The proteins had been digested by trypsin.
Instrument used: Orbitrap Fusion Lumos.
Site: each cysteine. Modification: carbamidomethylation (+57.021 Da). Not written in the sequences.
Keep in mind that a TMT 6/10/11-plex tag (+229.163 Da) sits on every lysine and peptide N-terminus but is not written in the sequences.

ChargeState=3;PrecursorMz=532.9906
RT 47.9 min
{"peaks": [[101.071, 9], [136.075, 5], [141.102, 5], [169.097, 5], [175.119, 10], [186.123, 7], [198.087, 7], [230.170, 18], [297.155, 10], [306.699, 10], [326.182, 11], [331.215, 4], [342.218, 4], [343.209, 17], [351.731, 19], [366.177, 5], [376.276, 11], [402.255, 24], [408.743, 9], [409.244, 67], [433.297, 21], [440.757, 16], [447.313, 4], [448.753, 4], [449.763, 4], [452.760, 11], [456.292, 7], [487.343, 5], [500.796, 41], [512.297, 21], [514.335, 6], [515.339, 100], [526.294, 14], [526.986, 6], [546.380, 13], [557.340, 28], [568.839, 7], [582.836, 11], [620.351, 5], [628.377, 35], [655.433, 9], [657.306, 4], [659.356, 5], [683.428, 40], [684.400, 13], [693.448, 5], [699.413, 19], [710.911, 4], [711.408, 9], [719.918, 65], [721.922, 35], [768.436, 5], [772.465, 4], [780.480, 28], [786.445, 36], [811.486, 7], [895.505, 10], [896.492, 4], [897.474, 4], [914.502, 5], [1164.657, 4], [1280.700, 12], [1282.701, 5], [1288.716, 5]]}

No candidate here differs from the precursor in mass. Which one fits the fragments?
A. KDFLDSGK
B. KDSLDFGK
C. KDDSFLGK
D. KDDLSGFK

Best fit: C

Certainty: 0.99
Peaks accounted for:
376.276  y(1)
433.297  y(2)
546.380  y(3)
693.448  y(4)
780.480  y(5)
895.505  y(6)
351.731  b(2)++
409.244  b(3)++
452.760  b(4)++
526.294  b(5)++
1164.657  b(6)
582.836  b(6)++
526.986  p-H2O+++
230.170  tag ion